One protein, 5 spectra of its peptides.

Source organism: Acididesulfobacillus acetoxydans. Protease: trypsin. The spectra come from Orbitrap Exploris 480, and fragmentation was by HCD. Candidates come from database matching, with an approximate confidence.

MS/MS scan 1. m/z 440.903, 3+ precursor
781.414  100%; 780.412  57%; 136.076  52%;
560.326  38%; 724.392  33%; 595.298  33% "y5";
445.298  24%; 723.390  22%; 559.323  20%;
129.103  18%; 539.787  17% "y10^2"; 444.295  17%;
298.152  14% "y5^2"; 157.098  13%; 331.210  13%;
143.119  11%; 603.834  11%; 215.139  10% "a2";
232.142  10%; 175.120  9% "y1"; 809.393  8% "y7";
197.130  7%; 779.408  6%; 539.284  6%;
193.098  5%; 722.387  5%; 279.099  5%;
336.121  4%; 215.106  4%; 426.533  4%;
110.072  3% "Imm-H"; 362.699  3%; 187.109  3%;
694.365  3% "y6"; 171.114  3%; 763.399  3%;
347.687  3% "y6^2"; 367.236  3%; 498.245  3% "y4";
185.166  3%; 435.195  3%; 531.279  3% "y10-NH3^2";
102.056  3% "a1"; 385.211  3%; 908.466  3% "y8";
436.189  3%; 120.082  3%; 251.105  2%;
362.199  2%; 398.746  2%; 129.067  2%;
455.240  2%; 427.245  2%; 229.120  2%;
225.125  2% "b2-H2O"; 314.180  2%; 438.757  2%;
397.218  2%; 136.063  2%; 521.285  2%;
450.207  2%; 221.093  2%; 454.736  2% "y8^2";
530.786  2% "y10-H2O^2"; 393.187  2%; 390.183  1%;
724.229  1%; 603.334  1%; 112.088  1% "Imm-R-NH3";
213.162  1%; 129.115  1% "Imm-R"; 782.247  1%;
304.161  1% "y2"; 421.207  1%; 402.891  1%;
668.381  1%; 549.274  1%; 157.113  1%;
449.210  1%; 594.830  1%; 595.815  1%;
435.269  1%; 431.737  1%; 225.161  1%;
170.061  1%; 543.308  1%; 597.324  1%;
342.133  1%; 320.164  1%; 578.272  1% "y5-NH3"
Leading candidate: EIGIVDVPGHER
Estimated probability: 99%
Other possibilities: -
Further peaks fit a co-eluting peptide: VGYDLVGR [z=2] - b2 157.098 | y2 232.142 | b3 320.164 | y3 331.210 | y4 444.295 | y5 559.323 | y6 722.387 | y7 779.408

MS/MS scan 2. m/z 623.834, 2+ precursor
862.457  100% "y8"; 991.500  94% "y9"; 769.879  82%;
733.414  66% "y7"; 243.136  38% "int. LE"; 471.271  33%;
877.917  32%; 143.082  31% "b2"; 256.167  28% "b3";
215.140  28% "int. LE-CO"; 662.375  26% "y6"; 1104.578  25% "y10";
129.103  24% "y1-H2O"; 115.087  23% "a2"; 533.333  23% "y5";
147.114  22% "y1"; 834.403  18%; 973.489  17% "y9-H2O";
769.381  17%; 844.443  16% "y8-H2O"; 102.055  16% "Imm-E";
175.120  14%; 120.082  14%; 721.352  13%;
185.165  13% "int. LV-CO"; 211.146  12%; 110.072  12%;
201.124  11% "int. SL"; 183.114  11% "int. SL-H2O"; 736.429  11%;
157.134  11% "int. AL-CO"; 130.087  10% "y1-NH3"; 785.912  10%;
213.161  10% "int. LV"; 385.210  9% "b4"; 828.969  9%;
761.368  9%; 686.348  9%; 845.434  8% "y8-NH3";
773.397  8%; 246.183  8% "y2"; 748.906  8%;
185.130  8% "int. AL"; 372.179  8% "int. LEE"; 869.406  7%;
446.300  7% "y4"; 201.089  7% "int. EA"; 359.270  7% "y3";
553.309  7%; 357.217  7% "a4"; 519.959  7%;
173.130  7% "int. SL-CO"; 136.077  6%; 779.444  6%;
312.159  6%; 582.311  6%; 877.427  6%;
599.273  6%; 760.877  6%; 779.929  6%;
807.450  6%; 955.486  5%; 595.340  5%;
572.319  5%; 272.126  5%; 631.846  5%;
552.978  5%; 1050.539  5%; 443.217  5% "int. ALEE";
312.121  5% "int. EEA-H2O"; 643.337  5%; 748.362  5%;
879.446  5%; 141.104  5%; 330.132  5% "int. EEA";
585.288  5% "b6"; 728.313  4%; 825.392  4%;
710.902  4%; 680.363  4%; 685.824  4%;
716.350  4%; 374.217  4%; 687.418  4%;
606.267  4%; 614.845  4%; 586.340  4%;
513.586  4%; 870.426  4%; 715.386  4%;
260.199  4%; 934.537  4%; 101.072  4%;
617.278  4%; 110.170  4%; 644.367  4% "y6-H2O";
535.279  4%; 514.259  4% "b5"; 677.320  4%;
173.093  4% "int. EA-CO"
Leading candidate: AALEEAESSLVK
Estimated probability: 99%
Other possibilities: -

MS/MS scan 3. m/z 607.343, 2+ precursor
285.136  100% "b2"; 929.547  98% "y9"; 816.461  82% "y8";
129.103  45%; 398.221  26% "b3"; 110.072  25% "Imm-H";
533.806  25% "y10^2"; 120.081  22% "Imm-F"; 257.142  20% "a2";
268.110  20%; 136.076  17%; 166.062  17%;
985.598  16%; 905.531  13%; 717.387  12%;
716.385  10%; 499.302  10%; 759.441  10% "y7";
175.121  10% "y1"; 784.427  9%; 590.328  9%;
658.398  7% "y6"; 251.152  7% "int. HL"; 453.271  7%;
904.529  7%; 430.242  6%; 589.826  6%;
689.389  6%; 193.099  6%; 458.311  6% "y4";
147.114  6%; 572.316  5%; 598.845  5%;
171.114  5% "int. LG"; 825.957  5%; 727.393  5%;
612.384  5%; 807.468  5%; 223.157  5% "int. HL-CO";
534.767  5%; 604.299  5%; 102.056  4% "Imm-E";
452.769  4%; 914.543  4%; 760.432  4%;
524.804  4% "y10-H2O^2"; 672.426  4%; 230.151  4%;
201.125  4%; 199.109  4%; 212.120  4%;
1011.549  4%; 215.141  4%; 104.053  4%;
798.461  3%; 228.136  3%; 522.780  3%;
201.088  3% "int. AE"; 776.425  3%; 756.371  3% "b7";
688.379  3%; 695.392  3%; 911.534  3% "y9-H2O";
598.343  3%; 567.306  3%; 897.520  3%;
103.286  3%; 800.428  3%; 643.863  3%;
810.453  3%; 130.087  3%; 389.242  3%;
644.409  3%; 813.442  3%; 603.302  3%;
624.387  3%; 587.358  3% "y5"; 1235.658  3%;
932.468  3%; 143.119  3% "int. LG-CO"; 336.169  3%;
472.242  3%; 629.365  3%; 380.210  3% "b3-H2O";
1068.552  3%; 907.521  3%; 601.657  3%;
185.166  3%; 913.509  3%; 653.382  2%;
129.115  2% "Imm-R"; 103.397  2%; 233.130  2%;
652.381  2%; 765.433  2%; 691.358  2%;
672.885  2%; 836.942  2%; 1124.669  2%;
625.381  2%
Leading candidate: FHLGTAEILGR
Estimated probability: 99%
Other possibilities: -

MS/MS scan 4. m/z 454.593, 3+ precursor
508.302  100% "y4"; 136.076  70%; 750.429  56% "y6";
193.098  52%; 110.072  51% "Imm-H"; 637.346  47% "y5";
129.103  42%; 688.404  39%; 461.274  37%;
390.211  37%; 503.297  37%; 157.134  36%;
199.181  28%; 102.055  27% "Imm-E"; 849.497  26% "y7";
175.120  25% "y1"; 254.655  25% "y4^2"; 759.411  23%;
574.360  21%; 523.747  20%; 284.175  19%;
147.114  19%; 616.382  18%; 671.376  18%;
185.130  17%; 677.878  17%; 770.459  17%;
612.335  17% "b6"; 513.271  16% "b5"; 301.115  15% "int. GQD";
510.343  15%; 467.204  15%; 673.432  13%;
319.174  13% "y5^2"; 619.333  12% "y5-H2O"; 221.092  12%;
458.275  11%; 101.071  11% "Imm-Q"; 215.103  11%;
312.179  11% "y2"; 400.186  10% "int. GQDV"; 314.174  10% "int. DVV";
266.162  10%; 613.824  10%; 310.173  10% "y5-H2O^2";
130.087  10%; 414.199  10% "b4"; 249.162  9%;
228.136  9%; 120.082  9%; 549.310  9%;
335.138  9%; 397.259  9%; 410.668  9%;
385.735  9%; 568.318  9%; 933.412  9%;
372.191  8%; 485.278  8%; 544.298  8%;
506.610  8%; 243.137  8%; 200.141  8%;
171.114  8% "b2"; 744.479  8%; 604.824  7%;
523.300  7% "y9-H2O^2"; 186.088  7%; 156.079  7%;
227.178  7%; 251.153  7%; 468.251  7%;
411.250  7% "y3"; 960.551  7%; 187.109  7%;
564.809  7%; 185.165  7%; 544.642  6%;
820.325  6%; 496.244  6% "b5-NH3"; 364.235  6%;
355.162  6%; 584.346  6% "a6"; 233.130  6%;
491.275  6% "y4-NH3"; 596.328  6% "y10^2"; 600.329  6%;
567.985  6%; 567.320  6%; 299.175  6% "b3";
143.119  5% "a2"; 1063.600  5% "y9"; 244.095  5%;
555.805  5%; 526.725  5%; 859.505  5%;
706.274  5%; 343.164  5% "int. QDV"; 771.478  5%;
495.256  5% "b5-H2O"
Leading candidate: LGQDVVIEPVHR
Estimated probability: 99%
Other possibilities: -
Further peaks fit a co-eluting peptide: LALYKEHTDKLLASGR [z=4] - b2 185.130 | y4 390.211 | y5 503.297 | y6 616.382 | y7 744.479 | y8 859.505 | y9 960.551

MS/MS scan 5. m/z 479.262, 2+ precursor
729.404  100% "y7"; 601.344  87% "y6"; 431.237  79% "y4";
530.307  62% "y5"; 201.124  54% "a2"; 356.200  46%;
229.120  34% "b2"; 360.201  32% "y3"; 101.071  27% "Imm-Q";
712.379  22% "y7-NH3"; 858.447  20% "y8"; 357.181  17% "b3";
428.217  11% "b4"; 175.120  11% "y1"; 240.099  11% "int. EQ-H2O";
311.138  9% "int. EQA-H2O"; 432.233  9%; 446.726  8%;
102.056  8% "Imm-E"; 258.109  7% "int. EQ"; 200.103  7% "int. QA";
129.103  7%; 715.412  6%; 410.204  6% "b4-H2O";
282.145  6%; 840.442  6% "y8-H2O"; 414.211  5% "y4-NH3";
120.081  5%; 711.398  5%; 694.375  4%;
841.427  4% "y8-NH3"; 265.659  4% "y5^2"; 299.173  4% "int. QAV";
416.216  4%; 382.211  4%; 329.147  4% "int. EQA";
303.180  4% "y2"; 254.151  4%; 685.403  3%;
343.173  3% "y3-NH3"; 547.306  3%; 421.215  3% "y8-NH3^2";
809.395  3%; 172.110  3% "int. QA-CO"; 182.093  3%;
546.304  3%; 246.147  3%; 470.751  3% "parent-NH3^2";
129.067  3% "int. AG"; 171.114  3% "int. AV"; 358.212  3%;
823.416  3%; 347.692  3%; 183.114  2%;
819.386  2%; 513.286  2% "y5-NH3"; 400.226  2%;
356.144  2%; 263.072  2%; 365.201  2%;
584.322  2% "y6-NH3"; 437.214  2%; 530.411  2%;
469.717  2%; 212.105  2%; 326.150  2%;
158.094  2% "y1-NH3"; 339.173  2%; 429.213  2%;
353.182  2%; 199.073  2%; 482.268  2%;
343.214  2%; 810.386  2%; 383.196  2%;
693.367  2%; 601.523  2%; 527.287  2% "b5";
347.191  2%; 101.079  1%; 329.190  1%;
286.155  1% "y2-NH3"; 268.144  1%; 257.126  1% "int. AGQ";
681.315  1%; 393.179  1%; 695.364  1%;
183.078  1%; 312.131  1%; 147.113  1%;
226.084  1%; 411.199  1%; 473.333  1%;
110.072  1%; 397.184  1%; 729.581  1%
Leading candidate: VEQAVAGQR
Estimated probability: 99%
Other possibilities: -

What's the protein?
Selenocysteine-specific elongation factor (DEACI_0437, A0A8S0W1S3).

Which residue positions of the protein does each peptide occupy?
EIGIVDVPGHER (57-68), LGQDVVIEPVHR (210-221), VEQAVAGQR (235-243), FHLGTAEILGR (296-306), AALEEAESSLVK (573-584).

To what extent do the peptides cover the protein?
The covered part amounts to 56 of 631 residues (9%).